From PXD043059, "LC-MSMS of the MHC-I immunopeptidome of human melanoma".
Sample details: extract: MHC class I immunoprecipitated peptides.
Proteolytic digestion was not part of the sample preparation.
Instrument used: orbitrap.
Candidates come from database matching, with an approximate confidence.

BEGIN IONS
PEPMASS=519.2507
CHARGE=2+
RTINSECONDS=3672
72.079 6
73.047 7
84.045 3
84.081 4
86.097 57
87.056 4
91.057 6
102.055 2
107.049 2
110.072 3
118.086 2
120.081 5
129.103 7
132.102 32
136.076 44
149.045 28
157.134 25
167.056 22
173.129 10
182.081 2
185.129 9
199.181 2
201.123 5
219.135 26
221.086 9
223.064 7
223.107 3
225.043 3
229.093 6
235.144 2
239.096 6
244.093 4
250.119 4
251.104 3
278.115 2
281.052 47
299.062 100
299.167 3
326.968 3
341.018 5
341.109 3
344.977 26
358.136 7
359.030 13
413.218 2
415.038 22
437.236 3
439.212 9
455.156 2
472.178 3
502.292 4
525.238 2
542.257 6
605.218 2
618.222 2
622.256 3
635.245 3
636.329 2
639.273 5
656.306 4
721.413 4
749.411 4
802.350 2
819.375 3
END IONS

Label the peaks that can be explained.
132.102 y1, 219.135 y2, 185.129 b2, 299.167 b3, 413.218 b4, 542.257 b5, 656.306 b6, 819.375 b7, 201.123 y2-H2O, 525.238 b5-NH3, 639.273 b6-NH3, 802.350 b7-NH3, 157.134 a2, 358.136 NNE internal, 472.178 NNEN internal, 84.045 imm. E-H2O, 86.097 imm. L/I, 87.056 imm. N, 102.055 imm. E, 136.076 imm. Y

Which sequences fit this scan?
ALNNENYSL
Estimated probability: 0.99

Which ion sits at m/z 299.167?
The peak at m/z 299.167 is assigned to b3, which represents the first 3 residues (ALN), charge 1+.